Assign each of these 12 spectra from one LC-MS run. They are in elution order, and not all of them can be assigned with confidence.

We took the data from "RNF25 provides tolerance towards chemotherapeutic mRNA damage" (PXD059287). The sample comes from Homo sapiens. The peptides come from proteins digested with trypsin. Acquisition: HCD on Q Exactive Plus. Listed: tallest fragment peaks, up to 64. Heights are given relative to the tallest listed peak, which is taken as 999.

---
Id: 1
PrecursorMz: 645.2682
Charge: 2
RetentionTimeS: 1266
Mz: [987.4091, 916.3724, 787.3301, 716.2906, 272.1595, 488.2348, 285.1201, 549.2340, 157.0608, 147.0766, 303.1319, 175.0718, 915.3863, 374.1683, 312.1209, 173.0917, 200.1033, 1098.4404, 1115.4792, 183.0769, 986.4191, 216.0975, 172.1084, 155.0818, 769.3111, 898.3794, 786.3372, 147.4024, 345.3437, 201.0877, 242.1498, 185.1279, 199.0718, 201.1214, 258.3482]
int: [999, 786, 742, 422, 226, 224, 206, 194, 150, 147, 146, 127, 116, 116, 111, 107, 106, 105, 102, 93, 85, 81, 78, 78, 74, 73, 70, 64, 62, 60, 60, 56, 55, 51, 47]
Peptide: SSQAEAC[+125.0477]SESR[+10.0083] 0.90
Measured neutral mass: 1288.522 Da
Fragment matches: y1 at 185.1279, y2 at 272.1595, y4 at 488.2348, y5 at 716.2906, y6 at 787.3301, y7 at 916.3724, y8 at 987.4091, y9 at 1115.4792, b2 at 175.0718, b3 at 303.1319, b4 at 374.1683, y9-NH3 at 1098.4404, y9-H2O 2+ at 549.2340, b2-H2O at 157.0608, b3-H2O at 285.1201, a2 at 147.0766, internal QA-CO at 172.1084, internal AE-CO at 173.0917, internal AE-H2O at 183.0769, internal QA at 200.1033, internal AE at 201.0877, internal SQ at 216.0975

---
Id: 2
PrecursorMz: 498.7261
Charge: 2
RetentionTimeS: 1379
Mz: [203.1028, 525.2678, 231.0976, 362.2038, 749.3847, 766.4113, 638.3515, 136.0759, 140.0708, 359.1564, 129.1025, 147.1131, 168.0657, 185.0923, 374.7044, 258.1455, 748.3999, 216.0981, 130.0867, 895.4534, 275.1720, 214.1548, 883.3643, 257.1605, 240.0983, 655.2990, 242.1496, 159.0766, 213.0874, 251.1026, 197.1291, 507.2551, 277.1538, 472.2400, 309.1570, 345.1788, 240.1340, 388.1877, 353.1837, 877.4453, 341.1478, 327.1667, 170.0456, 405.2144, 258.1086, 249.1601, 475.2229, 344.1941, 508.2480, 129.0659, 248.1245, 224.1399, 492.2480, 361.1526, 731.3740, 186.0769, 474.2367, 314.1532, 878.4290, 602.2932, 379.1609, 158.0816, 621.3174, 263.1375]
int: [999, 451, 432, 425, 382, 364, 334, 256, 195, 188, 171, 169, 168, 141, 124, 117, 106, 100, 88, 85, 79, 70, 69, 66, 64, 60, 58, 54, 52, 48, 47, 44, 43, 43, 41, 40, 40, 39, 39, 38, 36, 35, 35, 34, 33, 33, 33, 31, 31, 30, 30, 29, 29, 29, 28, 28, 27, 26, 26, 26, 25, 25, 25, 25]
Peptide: no reliable match
Measured neutral mass: 995.438 Da

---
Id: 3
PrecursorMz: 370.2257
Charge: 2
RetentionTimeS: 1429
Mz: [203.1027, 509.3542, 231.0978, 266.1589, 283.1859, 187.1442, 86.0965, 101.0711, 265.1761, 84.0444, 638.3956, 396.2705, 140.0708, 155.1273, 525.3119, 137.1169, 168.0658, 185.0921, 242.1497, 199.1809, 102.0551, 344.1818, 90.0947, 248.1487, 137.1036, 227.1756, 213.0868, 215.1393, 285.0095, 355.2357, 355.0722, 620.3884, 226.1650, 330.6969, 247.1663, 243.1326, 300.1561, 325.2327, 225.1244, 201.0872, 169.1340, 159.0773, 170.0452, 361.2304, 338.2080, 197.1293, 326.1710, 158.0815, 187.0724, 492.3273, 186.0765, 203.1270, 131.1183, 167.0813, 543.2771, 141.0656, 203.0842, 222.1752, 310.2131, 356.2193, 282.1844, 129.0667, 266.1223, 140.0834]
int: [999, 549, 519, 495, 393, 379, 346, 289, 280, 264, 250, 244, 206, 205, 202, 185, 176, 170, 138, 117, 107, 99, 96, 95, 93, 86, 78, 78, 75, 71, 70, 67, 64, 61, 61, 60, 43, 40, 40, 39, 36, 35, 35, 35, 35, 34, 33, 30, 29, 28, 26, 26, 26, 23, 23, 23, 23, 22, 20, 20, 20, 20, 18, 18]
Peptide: TLAEVAK[Label:13C(6)15N(2)] 0.45 or TLEAVAK[Label:13C(6)15N(2)] 0.30
Measured neutral mass: 738.437 Da
Fragment matches, taking the likeliest candidate: y1 at 155.1273, y2 at 226.1650, y3 at 325.2327, y5 at 525.3119, y6 at 638.3956, b2 at 215.1393, y1-H2O at 137.1169, y6-H2O at 620.3884, b2-H2O at 197.1293, a2 at 187.1442, immonium E-H2O at 84.0444, immonium L/I at 86.0965, immonium E at 102.0551

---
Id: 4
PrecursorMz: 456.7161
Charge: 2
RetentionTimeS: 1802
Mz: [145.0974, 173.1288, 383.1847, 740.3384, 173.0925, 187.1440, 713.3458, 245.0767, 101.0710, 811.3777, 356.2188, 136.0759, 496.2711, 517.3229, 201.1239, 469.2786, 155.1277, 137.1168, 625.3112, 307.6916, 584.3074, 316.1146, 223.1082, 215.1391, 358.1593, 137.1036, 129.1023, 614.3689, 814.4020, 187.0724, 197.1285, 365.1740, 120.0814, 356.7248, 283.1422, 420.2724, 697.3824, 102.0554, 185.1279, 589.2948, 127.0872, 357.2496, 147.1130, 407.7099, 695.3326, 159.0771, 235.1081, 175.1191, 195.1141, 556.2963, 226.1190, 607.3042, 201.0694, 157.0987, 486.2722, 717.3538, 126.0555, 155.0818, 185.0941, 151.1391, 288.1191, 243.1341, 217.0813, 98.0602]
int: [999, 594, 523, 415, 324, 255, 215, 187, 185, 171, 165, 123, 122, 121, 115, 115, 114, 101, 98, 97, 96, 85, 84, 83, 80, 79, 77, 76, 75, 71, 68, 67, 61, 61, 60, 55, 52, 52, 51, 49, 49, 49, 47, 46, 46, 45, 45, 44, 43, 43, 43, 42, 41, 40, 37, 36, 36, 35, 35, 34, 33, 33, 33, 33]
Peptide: TADEIC[+125.0477]K[+8.0142] 0.90
Measured neutral mass: 911.418 Da
Fragment matches: y1 at 155.1277, y2 at 383.1847, y3 at 496.2711, y4 at 625.3112, y5 at 740.3384, y6 at 811.3777, b2 at 173.0925, b3 at 288.1191, y1-H2O at 137.1168, y2-H2O at 365.1740, y4-H2O at 607.3042, b2-H2O at 155.0818, a2 at 145.0974, internal ADE at 316.1146, internal DEI at 358.1593, immonium E at 102.0554

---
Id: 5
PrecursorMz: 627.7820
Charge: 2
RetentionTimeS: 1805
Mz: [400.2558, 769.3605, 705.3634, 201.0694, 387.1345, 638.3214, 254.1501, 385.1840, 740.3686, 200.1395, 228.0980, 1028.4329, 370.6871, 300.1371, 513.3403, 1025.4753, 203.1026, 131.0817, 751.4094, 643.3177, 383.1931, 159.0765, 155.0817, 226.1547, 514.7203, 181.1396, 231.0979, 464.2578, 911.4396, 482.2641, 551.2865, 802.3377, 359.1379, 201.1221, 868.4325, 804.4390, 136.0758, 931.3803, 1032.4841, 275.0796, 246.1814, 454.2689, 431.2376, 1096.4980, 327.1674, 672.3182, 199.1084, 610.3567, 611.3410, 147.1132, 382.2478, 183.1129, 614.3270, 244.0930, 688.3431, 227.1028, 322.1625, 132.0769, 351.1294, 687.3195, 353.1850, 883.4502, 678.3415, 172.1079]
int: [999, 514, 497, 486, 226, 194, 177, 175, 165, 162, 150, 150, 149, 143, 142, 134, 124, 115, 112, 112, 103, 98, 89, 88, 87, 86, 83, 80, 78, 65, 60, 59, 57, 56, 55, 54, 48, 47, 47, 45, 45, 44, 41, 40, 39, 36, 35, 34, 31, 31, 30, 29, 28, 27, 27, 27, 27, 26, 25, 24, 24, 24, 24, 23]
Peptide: SAC[+125.0477]VPNM[+15.9949]TER[+6.0201] 0.60
Measured neutral mass: 1253.549 Da
Fragment matches: y1 at 181.1396, y5 at 672.3182, y6 at 769.3605, y6 2+ at 385.1840, y7 at 868.4325, y8 at 1096.4980, b2 at 159.0765, b3 at 387.1345, y6-CH4SO at 705.3634, y6-CH4SO 2+ at 353.1850, y8-CH4SO at 1032.4841, a2 at 131.0817, a3 at 359.1379

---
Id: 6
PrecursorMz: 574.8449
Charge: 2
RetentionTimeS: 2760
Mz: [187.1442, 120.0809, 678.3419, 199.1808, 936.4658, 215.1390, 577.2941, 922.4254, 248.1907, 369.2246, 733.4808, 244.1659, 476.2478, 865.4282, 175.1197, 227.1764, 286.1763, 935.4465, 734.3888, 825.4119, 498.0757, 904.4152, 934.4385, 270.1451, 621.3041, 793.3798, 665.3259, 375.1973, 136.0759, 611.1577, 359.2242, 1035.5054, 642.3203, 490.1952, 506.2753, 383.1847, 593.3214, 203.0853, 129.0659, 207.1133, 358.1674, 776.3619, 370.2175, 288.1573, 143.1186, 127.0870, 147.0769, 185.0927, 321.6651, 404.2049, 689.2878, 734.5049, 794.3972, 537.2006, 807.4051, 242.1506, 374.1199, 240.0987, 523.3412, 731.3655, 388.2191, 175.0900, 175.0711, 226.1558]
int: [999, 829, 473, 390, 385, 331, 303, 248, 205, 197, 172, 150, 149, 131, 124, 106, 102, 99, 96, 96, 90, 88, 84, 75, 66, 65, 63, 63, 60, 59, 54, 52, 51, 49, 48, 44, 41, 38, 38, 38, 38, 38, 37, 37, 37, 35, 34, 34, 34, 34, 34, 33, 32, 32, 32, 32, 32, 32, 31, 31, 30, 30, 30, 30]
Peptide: no reliable match
Measured neutral mass: 1147.675 Da

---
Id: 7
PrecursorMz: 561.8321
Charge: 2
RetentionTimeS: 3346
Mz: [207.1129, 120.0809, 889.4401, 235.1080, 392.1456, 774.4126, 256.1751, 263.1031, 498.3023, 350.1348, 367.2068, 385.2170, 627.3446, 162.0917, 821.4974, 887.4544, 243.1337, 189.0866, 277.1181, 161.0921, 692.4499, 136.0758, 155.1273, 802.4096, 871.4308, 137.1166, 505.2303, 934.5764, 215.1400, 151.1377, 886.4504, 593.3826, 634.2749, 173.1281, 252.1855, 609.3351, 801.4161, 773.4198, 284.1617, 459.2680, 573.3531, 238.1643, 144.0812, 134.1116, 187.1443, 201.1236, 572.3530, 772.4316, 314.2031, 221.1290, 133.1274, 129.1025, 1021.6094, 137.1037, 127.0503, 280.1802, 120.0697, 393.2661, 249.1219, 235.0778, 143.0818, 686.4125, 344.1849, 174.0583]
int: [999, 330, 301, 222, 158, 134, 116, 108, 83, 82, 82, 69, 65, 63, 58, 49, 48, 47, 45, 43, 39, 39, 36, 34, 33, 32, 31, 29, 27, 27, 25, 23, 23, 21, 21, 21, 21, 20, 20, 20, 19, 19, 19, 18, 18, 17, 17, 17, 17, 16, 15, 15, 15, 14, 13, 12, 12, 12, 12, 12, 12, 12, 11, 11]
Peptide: TSLEVSLLEK[Label:2H(4)] 0.90
Modified residues: a SILAC label on K10
Monoisotopic mass: 1121.6482 Da
Explained intensity: 9%
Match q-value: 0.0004
Measured neutral mass: 1121.650 Da
Fragment matches: y1 at 151.1377, y2 at 280.1802, y3 at 393.2661, y5 at 593.3826, y6 at 692.4499, y7 at 821.4974, y8 at 934.5764, y9 at 1021.6094, b2 at 189.0866, y1-H2O at 133.1274, y1-NH3 at 134.1116, b3-H2O at 284.1617, a2 at 161.0921

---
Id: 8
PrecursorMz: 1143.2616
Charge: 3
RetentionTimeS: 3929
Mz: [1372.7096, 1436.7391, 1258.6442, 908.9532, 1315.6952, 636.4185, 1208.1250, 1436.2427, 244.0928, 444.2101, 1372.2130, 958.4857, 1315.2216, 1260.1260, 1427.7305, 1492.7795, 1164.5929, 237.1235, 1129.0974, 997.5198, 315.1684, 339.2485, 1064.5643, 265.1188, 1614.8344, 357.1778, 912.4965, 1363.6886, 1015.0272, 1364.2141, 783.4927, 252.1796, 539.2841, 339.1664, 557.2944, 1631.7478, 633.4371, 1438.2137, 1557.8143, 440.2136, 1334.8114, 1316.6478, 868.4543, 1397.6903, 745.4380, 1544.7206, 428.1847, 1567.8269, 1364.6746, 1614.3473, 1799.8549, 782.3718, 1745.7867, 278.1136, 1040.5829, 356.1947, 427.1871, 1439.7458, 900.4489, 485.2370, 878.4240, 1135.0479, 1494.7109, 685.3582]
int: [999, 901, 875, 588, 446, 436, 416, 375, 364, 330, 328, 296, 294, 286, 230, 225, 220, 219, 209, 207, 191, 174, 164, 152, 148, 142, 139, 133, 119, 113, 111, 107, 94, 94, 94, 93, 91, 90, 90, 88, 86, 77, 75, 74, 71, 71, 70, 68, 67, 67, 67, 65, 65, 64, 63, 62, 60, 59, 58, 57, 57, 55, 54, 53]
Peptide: TVNELQNLTSAEVIVPR[Label:13C(6)15N(4)]DQTPDENEEVIVR[Label:13C(6)15N(4)] 0.90
Modified residues: a heavy SILAC label on R17 and a heavy SILAC label on R30
Monoisotopic mass: 3426.7381 Da
Explained intensity: 67%
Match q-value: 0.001
Measured neutral mass: 3426.763 Da
Fragment matches: y8 at 997.5198, y15 2+ at 908.9532, y16 2+ at 958.4857, y17 2+ at 1015.0272, y18 2+ at 1064.5643, y19 2+ at 1129.0974, y20 2+ at 1164.5929, y21 2+ at 1208.1250, y22 2+ at 1258.6442, y24 2+ at 1372.2130, y25 2+ at 1436.2427, y26 2+ at 1492.7795, y28 2+ at 1614.3473, b3 at 315.1684, b4 at 444.2101, b5 at 557.2944, b6 at 685.3582, b8 at 912.4965, y15-NH3 at 1799.8549, y15-NH3 2+ at 900.4489, y24-NH3 2+ at 1363.6886, y25-NH3 2+ at 1427.7305, b4-NH3 at 427.1871, b5-H2O at 539.2841, b7-NH3 at 782.3718, internal NE at 244.0928, internal NEL-H2O at 339.1664, internal LQN at 356.1947, internal NEL at 357.1778, internal NELQ at 485.2370, y24 2+ isotope at 1372.7096, y25 2+ isotope at 1436.7391

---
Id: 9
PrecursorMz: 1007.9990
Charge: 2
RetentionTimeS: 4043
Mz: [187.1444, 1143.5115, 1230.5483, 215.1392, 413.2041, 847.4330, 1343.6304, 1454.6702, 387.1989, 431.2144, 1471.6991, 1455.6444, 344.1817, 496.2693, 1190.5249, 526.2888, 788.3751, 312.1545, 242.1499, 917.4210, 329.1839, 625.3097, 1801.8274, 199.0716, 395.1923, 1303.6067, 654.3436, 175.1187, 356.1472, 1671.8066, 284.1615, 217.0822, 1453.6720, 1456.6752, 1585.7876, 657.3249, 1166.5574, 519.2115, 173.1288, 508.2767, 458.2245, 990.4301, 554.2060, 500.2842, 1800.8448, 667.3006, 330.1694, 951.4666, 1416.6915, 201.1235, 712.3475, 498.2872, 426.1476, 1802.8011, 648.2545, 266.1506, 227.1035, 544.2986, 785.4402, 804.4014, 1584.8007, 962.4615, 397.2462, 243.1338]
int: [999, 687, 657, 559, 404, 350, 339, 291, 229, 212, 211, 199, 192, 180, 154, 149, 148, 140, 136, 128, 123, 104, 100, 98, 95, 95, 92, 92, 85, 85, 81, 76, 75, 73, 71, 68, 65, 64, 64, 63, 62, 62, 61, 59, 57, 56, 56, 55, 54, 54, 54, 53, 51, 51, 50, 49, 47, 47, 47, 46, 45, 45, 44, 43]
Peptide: TIESIQLSPEEYEC[+125.0477]LK[+8.0142] 0.90
Measured neutral mass: 2013.983 Da
Fragment matches: y3 at 496.2693, y4 at 625.3097, y5 at 788.3751, y6 at 917.4210, y8 at 1143.5115, y9 at 1230.5483, y10 at 1343.6304, y11 at 1471.6991, y13 at 1671.8066, y14 at 1800.8448, b2 at 215.1392, b3 at 344.1817, b4 at 431.2144, b5 at 544.2986, b7 at 785.4402, y11-H2O at 1453.6720, y11-NH3 at 1454.6702, b4-H2O at 413.2041, b5-H2O at 526.2888, b6-H2O at 654.3436, a2 at 187.1444, internal SI-CO at 173.1288, internal ES-H2O at 199.0716, internal SI at 201.1235, internal ES at 217.0822, internal PE at 227.1035, internal IQ at 242.1499, internal IE at 243.1338, internal IES-H2O at 312.1545, internal SIQ at 329.1839, internal IES at 330.1694, internal PEE at 356.1472, internal ESIQ at 458.2245, internal PEEY at 519.2115, internal PEEYE at 648.2545

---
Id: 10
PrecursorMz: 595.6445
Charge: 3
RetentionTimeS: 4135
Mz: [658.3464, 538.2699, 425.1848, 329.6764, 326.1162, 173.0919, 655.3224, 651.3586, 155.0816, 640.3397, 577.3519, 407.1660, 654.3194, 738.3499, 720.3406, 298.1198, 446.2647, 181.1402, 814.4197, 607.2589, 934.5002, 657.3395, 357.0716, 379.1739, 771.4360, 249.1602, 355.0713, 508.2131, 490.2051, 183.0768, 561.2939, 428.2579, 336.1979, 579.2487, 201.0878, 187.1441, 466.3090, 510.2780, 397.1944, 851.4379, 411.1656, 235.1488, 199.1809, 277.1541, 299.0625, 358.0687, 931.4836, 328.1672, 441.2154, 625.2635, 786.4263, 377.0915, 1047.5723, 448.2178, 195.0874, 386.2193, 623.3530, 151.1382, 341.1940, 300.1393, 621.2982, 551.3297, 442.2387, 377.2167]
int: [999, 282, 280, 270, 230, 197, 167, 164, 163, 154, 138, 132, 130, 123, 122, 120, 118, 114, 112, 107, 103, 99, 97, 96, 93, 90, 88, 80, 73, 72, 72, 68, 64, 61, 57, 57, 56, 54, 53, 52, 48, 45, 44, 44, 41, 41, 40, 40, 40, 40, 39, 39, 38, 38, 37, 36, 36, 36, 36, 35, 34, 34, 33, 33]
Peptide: EAPC[+125.0477]VLIYIPDGHTK[+4.0251] 0.90
Measured neutral mass: 1783.912 Da
Fragment matches: y1 at 151.1382, y4 at 446.2647, y5 at 561.2939, y6 at 658.3464, y6 2+ at 329.6764, y7 at 771.4360, y7 2+ at 386.2193, y8 at 934.5002, y9 at 1047.5723, b2 at 201.0878, b5 at 625.2635, b6 at 738.3499, b7 at 851.4379, y4-H2O at 428.2579, y6-H2O at 640.3397, y7-H2O 2+ at 377.2167, b2-H2O at 183.0768, b5-H2O at 607.2589, b6-H2O at 720.3406, a2 at 173.0919, internal GH at 195.0874, internal IY-CO at 249.1602, internal IY at 277.1541, internal PC[+125.0477]-CO at 298.1198, internal PC[+125.0477] at 326.1162, internal PDGH at 407.1660, internal DGHT at 411.1656, internal PC[+125.0477]V at 425.1848, internal C[+125.0477]VL at 441.2154, internal PDGHT at 508.2131, internal PC[+125.0477]VL at 538.2699, internal PC[+125.0477]VLI at 651.3586, internal PC[+125.0477]VLIY at 814.4197

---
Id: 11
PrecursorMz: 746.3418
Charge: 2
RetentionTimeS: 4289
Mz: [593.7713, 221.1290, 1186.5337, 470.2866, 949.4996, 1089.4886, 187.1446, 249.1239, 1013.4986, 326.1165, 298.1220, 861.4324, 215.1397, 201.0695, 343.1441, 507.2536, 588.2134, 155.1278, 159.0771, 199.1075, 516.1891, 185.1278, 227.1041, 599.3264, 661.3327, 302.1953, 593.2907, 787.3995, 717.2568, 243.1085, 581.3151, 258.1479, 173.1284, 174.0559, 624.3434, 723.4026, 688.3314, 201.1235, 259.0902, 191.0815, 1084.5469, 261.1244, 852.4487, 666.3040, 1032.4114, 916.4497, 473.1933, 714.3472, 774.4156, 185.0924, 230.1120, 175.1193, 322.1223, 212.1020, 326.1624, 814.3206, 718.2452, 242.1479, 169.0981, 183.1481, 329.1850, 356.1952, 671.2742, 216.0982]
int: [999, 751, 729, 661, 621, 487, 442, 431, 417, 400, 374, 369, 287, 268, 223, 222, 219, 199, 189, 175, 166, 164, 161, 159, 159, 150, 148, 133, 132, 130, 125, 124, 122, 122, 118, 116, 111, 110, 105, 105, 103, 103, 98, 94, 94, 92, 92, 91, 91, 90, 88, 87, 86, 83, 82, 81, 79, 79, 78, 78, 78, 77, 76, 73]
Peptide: SAFPC[+125.0477]FDEPAFK[+8.0142] 0.90
Measured neutral mass: 1490.669 Da
Fragment matches: y1 at 155.1278, y2 at 302.1953, y4 at 470.2866, y5 at 599.3264, y6 at 714.3472, y7 at 861.4324, y8 at 1089.4886, y9 at 1186.5337, y9 2+ at 593.7713, b2 at 159.0771, y5-H2O at 581.3151, internal PC[+125.0477]FD at 588.2134, internal PC[+125.0477]FDE at 717.2568

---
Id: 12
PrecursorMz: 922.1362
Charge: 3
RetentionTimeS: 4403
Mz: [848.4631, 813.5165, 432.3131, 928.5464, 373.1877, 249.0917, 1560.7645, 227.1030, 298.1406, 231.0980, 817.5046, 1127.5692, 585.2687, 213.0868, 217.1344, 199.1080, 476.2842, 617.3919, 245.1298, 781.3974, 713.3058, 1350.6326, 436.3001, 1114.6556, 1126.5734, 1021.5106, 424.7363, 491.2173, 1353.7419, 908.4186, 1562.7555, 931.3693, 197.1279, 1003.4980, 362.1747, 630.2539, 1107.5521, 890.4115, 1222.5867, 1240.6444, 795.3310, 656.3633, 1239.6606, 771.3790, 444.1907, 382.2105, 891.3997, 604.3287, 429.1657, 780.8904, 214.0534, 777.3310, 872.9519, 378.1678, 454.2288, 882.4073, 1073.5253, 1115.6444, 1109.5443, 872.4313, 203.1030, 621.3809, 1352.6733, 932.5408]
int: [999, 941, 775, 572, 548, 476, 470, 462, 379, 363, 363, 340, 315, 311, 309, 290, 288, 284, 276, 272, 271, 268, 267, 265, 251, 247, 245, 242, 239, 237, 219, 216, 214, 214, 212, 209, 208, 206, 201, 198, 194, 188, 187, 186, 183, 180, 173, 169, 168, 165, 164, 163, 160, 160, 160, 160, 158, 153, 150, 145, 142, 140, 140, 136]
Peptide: TEFTQGMILPTMNGESVDPVGQPALK[Label:2H(4)] 0.90
Modified residues: a SILAC label on K26
Monoisotopic mass: 2763.3761 Da
Explained intensity: 35%
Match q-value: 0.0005
Measured neutral mass: 2763.387 Da
Fragment matches: y4 at 432.3131, y6 at 617.3919, y8 at 813.5165, y9 at 928.5464, y11 at 1114.6556, y17 2+ at 872.4313, b2 at 231.0980, b3 at 378.1678, b7 at 795.3310, b8 at 908.4186, b9 at 1021.5106, b12 at 1350.6326, b2-H2O at 213.0868, b7-H2O at 777.3310, b8-H2O at 890.4115, b8-NH3 at 891.3997, b9-H2O at 1003.4980, a2 at 203.1030, internal PVGQ at 382.2105, internal PTMN at 444.1907, internal PTMNGE at 630.2539